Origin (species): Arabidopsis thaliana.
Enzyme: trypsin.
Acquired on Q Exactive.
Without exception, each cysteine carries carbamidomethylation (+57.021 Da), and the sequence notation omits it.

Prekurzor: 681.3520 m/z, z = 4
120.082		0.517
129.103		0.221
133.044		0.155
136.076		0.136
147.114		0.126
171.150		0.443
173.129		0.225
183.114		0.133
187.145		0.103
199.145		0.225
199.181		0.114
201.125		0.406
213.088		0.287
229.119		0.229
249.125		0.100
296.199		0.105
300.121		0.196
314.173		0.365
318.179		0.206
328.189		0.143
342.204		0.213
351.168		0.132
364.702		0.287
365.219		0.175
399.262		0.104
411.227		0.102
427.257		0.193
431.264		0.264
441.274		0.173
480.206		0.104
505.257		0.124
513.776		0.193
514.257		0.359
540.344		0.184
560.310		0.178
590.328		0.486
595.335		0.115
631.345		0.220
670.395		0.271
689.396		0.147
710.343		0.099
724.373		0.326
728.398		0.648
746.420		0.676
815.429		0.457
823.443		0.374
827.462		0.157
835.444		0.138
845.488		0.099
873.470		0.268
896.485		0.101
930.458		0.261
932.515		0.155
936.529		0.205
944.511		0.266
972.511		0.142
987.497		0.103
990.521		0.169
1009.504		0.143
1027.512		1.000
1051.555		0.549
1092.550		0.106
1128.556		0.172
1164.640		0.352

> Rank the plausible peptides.
VVDLLYDTAIISSGFTPDSPAELGNK
How sure: very strong
Next best: -

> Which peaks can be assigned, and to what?
Imm-F at 120.082, y1-18 at 129.103, Imm-Y at 136.076, y1 at 147.114, a2 at 171.150, int. IS-28 at 173.129, int. IS-18 at 183.114, b2 at 199.145, int. IS at 201.125, int. PD at 213.088, int. DL at 229.119, int. FT at 249.125, int. PDS at 300.121, b3 at 314.173, y3 at 318.179, int. VDL at 328.189, int. DLL at 342.204, y7(2+) at 364.702, a4 at 399.262, int. PAEL at 411.227, b4 at 427.257, y4 at 431.264, int. VDLL at 441.274, y10-18(2+) at 505.257, y10(2+) at 514.257, b5 at 540.344, y5 at 560.310, y6 at 631.345, y14(2+) at 710.343, y7 at 728.398, y8 at 815.429, y9 at 930.458, b9-18 at 972.511, b9 at 990.521, y10-18 at 1009.504, y10 at 1027.512, y11 at 1128.556

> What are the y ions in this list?
y1, y3, y4, y5, y6, y7, y8, y9, y10, y11 and y14.

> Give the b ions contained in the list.
b2, b3, b4, b5 and b9.